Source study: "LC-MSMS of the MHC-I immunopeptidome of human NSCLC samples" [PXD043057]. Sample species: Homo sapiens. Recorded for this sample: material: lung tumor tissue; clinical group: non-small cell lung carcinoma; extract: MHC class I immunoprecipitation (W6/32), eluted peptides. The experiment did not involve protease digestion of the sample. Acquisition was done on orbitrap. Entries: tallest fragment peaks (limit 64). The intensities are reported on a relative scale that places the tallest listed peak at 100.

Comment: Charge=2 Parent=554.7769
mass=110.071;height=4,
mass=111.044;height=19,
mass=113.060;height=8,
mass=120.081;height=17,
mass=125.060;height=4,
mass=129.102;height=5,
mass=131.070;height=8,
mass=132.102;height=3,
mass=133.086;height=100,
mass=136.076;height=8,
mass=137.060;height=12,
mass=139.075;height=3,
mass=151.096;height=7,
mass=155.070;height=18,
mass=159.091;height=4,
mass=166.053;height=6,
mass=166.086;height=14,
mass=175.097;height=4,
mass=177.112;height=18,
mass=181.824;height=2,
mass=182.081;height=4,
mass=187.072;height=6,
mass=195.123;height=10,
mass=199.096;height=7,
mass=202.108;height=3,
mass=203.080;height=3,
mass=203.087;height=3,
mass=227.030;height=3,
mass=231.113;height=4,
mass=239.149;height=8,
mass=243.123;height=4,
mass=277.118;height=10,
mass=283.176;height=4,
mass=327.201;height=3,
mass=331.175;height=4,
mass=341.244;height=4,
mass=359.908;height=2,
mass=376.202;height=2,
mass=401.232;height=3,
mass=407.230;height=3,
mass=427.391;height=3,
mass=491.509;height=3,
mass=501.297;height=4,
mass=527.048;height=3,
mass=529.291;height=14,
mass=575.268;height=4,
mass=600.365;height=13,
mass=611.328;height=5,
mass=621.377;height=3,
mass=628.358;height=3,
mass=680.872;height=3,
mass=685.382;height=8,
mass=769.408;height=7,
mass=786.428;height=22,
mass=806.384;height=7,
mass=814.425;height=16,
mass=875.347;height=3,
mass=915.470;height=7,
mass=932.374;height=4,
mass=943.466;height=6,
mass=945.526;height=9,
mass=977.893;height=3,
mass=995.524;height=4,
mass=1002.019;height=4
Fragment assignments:
mz,ion
166.086,y1 +F
401.232,b3 +RLM
529.291,b4 +Q
628.358,b5 +V
685.382,b6 +G
814.425,b7 +E
943.466,b8 +E
277.118,y2-H2O
611.328,b5-NH3
501.297,a4
600.365,a5
786.428,a7
915.470,a8
120.081,Imm-F
Ranking:
1) RLMQVGEEF: near certain
PTMs: none
Chemical formula: C48H77N13O15S
Monoisotopic mass: 1107.5383 Da
Precursor error: +0.9 ppm
Explained intensity: 28%
Backbone bonds with an ion: 6 of 8
Protein: Syndetin (VPS50, Q96JG6)
Position in protein: 421-429
Residues whose order the peaks leave open: R1-M3